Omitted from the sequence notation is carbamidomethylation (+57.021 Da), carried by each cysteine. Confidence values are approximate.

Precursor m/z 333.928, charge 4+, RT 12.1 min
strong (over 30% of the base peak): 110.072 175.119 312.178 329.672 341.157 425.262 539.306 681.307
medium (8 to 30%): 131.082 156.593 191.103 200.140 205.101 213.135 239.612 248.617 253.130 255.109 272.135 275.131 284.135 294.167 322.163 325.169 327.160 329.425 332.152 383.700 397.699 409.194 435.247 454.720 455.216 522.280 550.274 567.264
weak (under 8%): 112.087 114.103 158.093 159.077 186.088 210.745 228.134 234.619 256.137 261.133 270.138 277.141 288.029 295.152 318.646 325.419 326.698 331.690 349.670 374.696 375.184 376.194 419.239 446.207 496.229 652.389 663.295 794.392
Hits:
1. DRHSANINLHR | very strong, 99%
Mods: none | Elemental formula: C54H89N23O17 | Theoretical neutral mass: 1331.6807 Da | Protein: Zinc finger protein basonuclin-2 (BNC2, Q6ZN30) | Measured neutral mass: 1331.683 Da
Annotated peaks:
- b6++, 341.157
- y2+, 312.178
- y1+, 175.119
- H immonium, 110.072
- b6+, 681.307
- y3+, 425.262
- y4+, 539.306
- parent-NH3++++, 329.672
- b3+, 409.194
- b7++, 397.699
- b3++, 205.101
- b6-H2O++, 332.152
- parent-H2O++++, 329.425
- b5+, 567.264
- b4++, 248.617
- b2+, 272.135
- b2-NH3+, 255.109
- int(NI-CO), 200.140
- y2++, 156.593
- b8++, 454.720
- b5++, 284.135
- int(SA-CO), 131.082
- y3++, 213.135
- b4-H2O++, 239.612
- y4-NH3+, 522.280
- y2-H2O+, 294.167
- b5-H2O++, 275.131
- b8-NH3++, 446.207
- int(SA), 159.077
- R-NH3 immonium, 112.087
- y1-NH3+, 158.093
- y5+, 652.389
- int(NI), 228.134
- b6-H2O+, 663.295
- int(AN), 186.088
- b7+, 794.392
- y7++, 419.239
- y2-NH3+, 295.152
- y5++, 326.698
- b4+, 496.229

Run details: Sample from Homo sapiens. The sample: strain: U2OS; material: cells; method: Q Exactive HF; fraction: F4. The peptides result from digestion with trypsin. Fragmentation technique: HCD.